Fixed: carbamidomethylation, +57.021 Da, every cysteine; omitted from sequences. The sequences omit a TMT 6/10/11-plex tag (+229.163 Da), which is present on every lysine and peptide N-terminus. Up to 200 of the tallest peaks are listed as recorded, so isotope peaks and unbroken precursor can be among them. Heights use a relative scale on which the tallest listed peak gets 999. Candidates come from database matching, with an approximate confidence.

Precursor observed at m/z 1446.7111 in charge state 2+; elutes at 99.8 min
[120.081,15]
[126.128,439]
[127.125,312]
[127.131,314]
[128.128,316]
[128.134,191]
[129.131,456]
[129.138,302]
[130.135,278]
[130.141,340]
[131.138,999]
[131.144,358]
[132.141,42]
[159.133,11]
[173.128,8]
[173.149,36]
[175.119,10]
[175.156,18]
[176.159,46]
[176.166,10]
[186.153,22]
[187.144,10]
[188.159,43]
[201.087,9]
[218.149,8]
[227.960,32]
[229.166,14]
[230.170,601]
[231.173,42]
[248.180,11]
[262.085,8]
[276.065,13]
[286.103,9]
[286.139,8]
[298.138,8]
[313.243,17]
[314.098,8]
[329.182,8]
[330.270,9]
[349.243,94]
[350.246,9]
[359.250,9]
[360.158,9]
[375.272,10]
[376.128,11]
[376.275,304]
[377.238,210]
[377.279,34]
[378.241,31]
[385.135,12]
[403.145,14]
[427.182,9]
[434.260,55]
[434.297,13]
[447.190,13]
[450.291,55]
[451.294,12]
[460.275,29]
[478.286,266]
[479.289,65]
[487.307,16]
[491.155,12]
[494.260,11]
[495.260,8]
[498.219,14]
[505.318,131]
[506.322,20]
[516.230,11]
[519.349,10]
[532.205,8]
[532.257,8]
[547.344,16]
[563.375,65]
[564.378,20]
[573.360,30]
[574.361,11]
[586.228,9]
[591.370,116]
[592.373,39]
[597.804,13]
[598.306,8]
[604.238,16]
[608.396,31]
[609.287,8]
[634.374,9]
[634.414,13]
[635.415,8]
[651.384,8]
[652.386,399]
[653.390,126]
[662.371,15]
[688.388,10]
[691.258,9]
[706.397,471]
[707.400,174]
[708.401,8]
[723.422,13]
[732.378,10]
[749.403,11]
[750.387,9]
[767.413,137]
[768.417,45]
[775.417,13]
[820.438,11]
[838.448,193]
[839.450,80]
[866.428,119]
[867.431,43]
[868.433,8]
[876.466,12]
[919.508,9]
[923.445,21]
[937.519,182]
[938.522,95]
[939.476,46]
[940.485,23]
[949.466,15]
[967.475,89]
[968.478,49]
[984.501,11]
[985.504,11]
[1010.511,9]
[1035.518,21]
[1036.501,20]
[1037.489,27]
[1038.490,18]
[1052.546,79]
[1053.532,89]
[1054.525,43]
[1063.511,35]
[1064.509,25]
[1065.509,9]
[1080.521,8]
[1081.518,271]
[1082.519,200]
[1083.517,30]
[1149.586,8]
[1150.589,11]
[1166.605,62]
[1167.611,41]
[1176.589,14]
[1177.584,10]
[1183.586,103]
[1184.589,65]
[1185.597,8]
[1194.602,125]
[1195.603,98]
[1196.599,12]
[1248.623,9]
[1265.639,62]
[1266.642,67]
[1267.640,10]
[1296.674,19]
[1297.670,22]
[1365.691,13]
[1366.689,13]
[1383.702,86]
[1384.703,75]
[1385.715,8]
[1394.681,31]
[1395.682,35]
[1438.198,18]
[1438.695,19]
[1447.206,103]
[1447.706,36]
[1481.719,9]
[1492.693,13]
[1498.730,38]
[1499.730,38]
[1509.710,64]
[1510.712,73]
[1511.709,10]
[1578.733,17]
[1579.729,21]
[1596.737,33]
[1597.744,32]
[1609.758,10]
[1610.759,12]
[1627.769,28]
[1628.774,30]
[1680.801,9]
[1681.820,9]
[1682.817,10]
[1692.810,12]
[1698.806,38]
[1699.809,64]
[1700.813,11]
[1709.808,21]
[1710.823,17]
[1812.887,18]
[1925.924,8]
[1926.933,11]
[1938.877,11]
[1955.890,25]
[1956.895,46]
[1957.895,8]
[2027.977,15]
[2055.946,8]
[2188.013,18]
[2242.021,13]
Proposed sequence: FTIDCTNIAEDSIMDVADFEK (confidence 0.99)
Share of listed intensity explained: 90%
Backbone bonds with an ion: 20 of 20
Protein match: Large ribosomal subunit protein eL22 (RpL22, P50887)
Protein's organism: Drosophila melanogaster
Observed mass: 2891.408 Da
Fragment assignments: 120.081 [imm F], 126.128 [reporter ion], 127.125 [reporter ion], 127.131 [reporter ion], 128.128 [reporter ion], 128.134 [reporter ion], 129.131 [reporter ion], 129.138 [reporter ion], 130.135 [reporter ion], 130.141 [reporter ion], 131.138 [reporter ion], 131.144 [reporter ion], 132.141 [reporter ion isotope], 201.087 [int. AE], 230.170 [tag ion], 231.173 [tag ion isotope], 262.085 [int. CT], 276.065 [int. DC], 286.139 [int. DVA], 329.182 [int. TNI], 349.243 [a1], 350.246 [a1 isotope], 359.250 [y1-NH3], 360.158 [int. IMD], 376.128 [int. CTN], 376.275 [y1], 377.238 [b1], 377.279 [y1 isotope], 378.241 [b1 isotope], 403.145 [int. AEDS], 447.190 [int. DSIM], 450.291 [a2], 451.294 [a2 isotope], 460.275 [b2-H2O], 478.286 [b2], 479.289 [b2 isotope], 487.307 [y2-H2O], 491.155 [int. DCTN], 505.318 [y2], 506.322 [y2 isotope], 563.375 [a3], 564.378 [a3 isotope], 573.360 [b3-H2O], 574.361 [b3-H2O isotope], 591.370 [b3], 592.373 [b3 isotope], 634.374 [y3-H2O], 652.386 [y3], 653.390 [y3 isotope], 688.388 [b4-H2O], 706.397 [b4], 707.400 [b4 isotope], 708.401 [b4 2nd isotope], 749.403 [y4-H2O], 750.387 [y4-NH3], 767.413 [y4], 768.417 [y4 isotope], 820.438 [y5-H2O], 838.448 [y5], 839.450 [y5 isotope], 866.428 [b5], 867.431 [b5 isotope], 868.433 [b5 2nd isotope], 919.508 [y6-H2O], 937.519 [y6], 938.522 [y6 isotope], 939.476 [a6], 940.485 [a6 isotope], 949.466 [b6-H2O], 967.475 [b6], 968.478 [b6 isotope], 1035.518 [y7-NH3], 1052.546 [y7], 1063.511 [b7-H2O], 1064.509 [b7-H2O isotope], 1065.509 [b7-H2O 2nd isotope], 1081.518 [b7], 1082.519 [b7 isotope], 1083.517 [b7 2nd isotope], 1166.605 [a8], 1167.611 [a8 isotope], 1176.589 [b8-H2O], 1177.584 [b8-H2O isotope], 1183.586 [y8], 1184.589 [y8 isotope], 1185.597 [y8 2nd isotope], 1194.602 [b8], 1195.603 [b8 isotope], 1196.599 [b8 2nd isotope], 1248.623 [b9-NH3], 1265.639 [b9], 1266.642 [b9 isotope], 1267.640 [b9 2nd isotope], 1296.674 [y9], 1297.670 [y9 isotope], 1365.691 [y10-H2O], 1366.689 [a10], 1383.702 [y10], 1384.703 [y10 isotope], 1385.715 [y10 2nd isotope], 1394.681 [b10], 1395.682 [b10 isotope], 1438.198 [prec-NH3++], 1438.695 [prec-NH3++ isotope], 1481.719 [a11], 1492.693 [b11-NH3], 1498.730 [y11], 1499.730 [y11 isotope], 1509.710 [b11], 1510.712 [b11 isotope], 1511.709 [b11 2nd isotope], 1578.733 [b12-H2O], 1579.729 [b12-H2O isotope], 1596.737 [b12], 1597.744 [b12 isotope], 1609.758 [y12-H2O], 1610.759 [y12-NH3], 1627.769 [y12], 1628.774 [y12 isotope], 1680.801 [y13-H2O], 1692.810 [b13-NH3], 1698.806 [y13], 1699.809 [y13 isotope], 1700.813 [y13 2nd isotope], 1925.924 [y15], 1926.933 [y15 isotope], 1938.877 [b15-NH3], 1955.890 [b15], 1956.895 [b15 isotope], 1957.895 [b15 2nd isotope]

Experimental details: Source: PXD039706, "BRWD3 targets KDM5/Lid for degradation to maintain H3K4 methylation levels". organism=Drosophila melanogaster. Experimental condition: material: embryos; time: 18-24 h after egg laying; extract: anti-HA immunoprecipitation; mixed conditions: BRWD3-HA IP and Oregon-R control IP, 3 replicates each. Cleaved with trypsin. Data were collected with HCD fragmentation on Orbitrap Fusion.